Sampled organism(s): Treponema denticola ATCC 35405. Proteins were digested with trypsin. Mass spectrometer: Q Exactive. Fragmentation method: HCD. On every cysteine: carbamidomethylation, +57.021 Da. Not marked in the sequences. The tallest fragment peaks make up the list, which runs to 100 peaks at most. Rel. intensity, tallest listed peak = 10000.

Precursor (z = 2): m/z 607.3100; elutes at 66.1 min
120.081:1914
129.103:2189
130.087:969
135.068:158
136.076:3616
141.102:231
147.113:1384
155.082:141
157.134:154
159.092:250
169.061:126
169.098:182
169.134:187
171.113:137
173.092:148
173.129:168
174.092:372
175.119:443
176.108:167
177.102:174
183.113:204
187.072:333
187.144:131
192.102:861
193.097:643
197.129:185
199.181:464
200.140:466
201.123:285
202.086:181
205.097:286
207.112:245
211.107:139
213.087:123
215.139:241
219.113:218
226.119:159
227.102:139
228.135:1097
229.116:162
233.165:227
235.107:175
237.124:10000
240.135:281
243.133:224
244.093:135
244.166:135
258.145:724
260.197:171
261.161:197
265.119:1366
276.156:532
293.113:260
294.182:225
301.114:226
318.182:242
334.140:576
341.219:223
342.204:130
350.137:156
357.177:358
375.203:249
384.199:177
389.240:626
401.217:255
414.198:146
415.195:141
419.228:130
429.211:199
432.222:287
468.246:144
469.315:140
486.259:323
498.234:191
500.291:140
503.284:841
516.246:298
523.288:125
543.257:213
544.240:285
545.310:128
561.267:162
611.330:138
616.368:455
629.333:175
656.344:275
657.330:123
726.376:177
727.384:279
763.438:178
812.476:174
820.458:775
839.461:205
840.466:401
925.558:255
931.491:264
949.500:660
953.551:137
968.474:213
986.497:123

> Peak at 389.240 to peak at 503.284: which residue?
The gap comes to 114.044. The residue that fits is asparagine (N), residue mass 114.043.

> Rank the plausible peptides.
TYEGFLNLEK (confidence 99%)

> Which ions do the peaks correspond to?
237.124 a2; 136.076 imm. Y; 129.103 y1-H2O; 120.081 imm. F; 147.113 y1; 265.119 b2; 228.135 int LN; 130.087 y1-NH3; 503.284 y4; 820.458 y7; 258.145 y2-H2O; 949.500 y8; 389.240 y3; 334.140 int EGF; 276.156 y2; 200.140 int LN-CO; 616.368 y5; 357.177 int NLE; 187.072 int EG; 486.259 y4-NH3; 432.222 int GFLN; 205.097 int GF; 931.491 y8-H2O; 293.113 int YE; 375.203 int FLN; 318.182 int GFL; 215.139 int LE-CO; 233.165 int FL-CO; 243.133 int LE; 341.219 int LNL; 261.161 int FL; 763.438 y6; 177.102 int GF-CO; 350.137 int YEG; 169.061 int EG-H2O

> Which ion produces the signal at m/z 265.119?
m/z 265.119, ion b2, the first 2 residues (TY), charge 1+.